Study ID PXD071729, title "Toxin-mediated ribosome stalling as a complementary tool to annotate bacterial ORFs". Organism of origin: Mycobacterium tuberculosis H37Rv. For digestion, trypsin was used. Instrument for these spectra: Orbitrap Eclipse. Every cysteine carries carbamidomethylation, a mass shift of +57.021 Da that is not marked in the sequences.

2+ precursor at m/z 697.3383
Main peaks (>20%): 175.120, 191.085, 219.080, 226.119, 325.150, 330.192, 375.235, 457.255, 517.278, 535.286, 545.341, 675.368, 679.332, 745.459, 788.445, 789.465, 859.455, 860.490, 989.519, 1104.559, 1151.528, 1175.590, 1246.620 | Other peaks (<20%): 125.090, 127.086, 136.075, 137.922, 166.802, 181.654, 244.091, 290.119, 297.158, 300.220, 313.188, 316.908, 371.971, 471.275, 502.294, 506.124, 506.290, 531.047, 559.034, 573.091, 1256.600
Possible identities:
1) M(ox)AADEDTVAVTVR [0.99]
Modified residues: oxidation on M1
Monoisotopic mass: 1392.6555 Da
Error: +4.7 ppm
Explained intensity: 39%
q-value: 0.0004
Source protein: Sensor histidine kinase MtrB (mtrB, P9WGK9)
Protein positions: 437-449
Organism: Mycobacterium tuberculosis
Measured neutral mass: 1392.662 Da
Stretches of unproven order: T7-V8, A9-V10, T11-V12
Peaks accounted for:
y1: 175.120
a2: 191.085
b2: 219.080
b3-CH4SO: 226.119
b3: 290.119
y3: 375.235
y5: 545.341
y7: 745.459
y8: 860.490
y9: 989.519
y10: 1104.559
y11: 1175.590
y12: 1246.620